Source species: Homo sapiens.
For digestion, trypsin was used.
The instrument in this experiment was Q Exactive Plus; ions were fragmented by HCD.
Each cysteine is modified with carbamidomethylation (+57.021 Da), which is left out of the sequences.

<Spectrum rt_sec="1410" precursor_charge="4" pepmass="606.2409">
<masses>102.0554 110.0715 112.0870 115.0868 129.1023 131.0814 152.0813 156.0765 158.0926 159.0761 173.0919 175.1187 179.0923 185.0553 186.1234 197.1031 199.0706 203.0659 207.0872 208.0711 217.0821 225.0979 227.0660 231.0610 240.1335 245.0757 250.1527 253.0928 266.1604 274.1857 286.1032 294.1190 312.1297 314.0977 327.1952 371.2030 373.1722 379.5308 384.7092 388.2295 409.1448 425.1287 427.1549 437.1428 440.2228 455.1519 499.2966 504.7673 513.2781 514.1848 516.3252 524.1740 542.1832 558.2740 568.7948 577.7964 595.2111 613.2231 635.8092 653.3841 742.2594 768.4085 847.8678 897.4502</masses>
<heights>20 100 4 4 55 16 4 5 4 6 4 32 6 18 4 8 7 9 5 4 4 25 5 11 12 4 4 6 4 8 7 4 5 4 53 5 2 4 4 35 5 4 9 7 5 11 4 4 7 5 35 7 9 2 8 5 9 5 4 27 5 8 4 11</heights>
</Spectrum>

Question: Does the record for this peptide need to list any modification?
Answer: Modified: yes (phosphorylation on S9).

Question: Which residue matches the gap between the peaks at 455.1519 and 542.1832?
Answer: Difference 87.0313, in line with serine (S) (residue mass 87.0320).

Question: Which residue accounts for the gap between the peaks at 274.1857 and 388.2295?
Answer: A residue mass of 114.0429, that of asparagine (N), matches the observed gap of 114.0438.

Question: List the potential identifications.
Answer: DDSHSAEDS[Phospho]EDEKEDHKNVR
How sure: 0.98

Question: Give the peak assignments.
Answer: 102.0554 [Imm-E] | 110.0715 [Imm-H] | 112.0870 [Imm-R-NH3] | 131.0814 [internal SA-CO] | 158.0926 [y1-NH3] | 159.0761 [internal SA] | 175.1187 [y1] | 197.1031 [internal SH-CO] | 203.0659 [a2] | 207.0872 [internal SH-H2O] | 217.0821 [internal ED-CO] | 225.0979 [internal SH] | 227.0660 [internal ED-H2O] | 231.0610 [b2] | 245.0757 [internal ED] | 250.1527 [y4-NH3++] | 253.0928 [internal DH] | 266.1604 [internal HK] | 274.1857 [y2] | 294.1190 [internal SHS-H2O] | 312.1297 [internal SHS] | 327.1952 [y5++] | 371.2030 [y3-NH3] | 373.1722 [internal DEK] | 384.7092 [y6++] | 388.2295 [y3] | 427.1549 [a4] | 437.1428 [b4-H2O] | 440.2228 [y7-H2O++] | 455.1519 [b4] | 499.2966 [y4-NH3] | 504.7673 [y8-NH3++] | 513.2781 [y8++] | 514.1848 [a5] | 516.3252 [y4] | 524.1740 [b5-H2O] | 542.1832 [b5] | 568.7948 [y9-H2O++] | 577.7964 [y9++] | 595.2111 [b6-H2O] | 613.2231 [b6] | 653.3841 [y5] | 742.2594 [b7] | 768.4085 [y6] | 897.4502 [y7]

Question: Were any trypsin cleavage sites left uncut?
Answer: 2, after K13 and K17.